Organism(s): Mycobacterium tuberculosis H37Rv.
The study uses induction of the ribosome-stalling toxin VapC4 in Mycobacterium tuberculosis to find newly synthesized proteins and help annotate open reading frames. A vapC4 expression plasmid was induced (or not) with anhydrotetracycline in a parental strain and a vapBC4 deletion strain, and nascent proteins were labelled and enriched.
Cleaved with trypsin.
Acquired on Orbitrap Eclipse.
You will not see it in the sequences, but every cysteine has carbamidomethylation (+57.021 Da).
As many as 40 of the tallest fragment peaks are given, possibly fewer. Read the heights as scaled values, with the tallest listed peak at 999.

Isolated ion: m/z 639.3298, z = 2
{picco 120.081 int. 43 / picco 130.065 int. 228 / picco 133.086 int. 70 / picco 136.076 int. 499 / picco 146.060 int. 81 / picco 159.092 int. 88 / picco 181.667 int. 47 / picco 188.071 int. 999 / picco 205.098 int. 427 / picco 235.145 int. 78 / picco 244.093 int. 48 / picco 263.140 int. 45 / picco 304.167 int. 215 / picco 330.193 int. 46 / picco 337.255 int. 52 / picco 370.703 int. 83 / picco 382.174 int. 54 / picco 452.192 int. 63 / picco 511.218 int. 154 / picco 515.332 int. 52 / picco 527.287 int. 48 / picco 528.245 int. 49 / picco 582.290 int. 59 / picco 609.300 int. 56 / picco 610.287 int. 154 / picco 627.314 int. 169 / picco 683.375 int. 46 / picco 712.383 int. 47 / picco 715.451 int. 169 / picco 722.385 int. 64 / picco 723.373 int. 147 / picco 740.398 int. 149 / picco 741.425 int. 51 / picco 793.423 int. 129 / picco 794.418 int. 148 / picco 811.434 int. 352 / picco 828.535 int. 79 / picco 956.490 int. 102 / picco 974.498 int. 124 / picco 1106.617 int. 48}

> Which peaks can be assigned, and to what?
205.098: y1
304.167: y2
528.245: b6
627.314: b7
740.398: b8
811.434: b9
974.498: b10
382.174: b5-NH3
511.218: b6-NH3
609.300: b7-H2O
610.287: b7-NH3
722.385: b8-H2O
723.373: b8-NH3
793.423: b9-H2O
956.490: b10-H2O
235.145: int. YV-CO
244.093: int. GGE
263.140: int. YV
136.076: imm Y
159.092: imm W

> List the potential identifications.
QGVGGEVLAYVW, secure, 99%

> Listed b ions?
b6, b7, b8, b9 and b10.

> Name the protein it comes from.
Small ribosomal subunit protein uS8 (rpsH, P9WH27), residues 121 to 132.

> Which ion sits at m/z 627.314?
The ion b7 accounts for m/z 627.314: the first 7 residues (QGVGGEV), charge 1+.

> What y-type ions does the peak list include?
y1 and y2.